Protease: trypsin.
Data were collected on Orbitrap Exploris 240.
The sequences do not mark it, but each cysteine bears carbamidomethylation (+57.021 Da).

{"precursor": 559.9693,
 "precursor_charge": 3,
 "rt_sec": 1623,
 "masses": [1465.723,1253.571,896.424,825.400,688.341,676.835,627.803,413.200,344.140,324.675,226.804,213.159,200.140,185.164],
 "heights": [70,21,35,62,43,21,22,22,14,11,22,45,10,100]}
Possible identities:
#1 LVLVDELAHSNAPGSR (0.90)
Mass error: +0.9 ppm
Intensity explained: 84%
Bond coverage: 6 of 15
Neutral mass: 1676.886 Da
Fragment assignments: y7 = 688.341 | y8 = 825.400 | y8²⁺ = 413.200 | y9 = 896.424 | y12 = 1253.571 | y13²⁺ = 676.835 | y14 = 1465.723 | b2 = 213.159 | a2 = 185.164